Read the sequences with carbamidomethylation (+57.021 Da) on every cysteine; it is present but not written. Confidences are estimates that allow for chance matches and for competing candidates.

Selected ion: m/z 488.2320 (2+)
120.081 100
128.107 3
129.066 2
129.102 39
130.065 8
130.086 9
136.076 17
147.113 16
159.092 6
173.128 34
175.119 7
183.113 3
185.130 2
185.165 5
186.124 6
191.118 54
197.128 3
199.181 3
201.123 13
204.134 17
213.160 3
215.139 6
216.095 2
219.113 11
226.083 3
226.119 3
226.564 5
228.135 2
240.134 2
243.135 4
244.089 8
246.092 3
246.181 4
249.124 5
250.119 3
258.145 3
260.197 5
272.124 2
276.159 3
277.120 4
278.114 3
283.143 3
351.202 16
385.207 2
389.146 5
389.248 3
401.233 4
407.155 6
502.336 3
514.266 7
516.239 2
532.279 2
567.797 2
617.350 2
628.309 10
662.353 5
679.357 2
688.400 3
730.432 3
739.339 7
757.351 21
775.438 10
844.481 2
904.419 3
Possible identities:
- AFENYFGK [firm, 99%]
Precursor mass error: -0.3 ppm
Backbone bonds with an ion: 7 of 7
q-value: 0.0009
Protein match: Lipoate-protein ligase A (Ferpe_1751, H9UE61)
Protein's organism: Fervidobacterium pennivorans
Order taken from the database: none
Identified fragments: Imm-F = 120.081; a(2) = 191.118; y(1)-18 = 129.102; y(6) = 757.351; Imm-Y = 136.076; y(2) = 204.134; y(1) = 147.113; y(3) = 351.202; b(2) = 219.113; y(5) = 628.309; y(1)-17 = 130.086; y(6)-18 = 739.339; y(4) = 514.266; internal ENY = 407.155; y(2)-18 = 186.124; y(4)-17^2 = 249.124; internal ENY-18 = 389.146; internal FE = 277.120; y(7) = 904.419; internal NY-28 = 250.119; internal NY = 278.114

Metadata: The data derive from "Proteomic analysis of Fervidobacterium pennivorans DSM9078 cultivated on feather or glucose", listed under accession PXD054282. Taxonomy: Fervidobacterium pennivorans DSM 9078. Sample details: strain: DSM 9078; genome: CP003260. Cleaved with trypsin. Data acquired on Orbitrap Exploris 480.